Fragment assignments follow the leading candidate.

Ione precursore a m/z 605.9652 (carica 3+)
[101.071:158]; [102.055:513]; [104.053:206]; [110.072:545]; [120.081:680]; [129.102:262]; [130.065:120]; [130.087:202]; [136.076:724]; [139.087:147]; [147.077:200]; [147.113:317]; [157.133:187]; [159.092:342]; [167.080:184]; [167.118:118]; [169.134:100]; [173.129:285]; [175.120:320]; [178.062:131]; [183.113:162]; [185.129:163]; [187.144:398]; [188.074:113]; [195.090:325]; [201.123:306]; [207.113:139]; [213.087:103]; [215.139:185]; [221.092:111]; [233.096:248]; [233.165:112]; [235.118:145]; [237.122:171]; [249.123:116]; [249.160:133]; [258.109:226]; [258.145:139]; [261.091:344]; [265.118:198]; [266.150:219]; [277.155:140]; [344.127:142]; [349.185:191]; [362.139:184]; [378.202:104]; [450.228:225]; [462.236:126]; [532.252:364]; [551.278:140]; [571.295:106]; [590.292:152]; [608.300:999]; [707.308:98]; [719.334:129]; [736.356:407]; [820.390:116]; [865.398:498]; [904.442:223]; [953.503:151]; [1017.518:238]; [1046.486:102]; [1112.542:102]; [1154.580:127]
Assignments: -
Possible sequences: unknown

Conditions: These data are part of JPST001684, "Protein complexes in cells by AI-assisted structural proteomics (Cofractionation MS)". Derived from Bacillus subtilis subsp. subtilis str. 168. Experimental condition: strain: 168. Enzyme used for proteolysis: trypsin. The mass spectrometer was Q Exactive.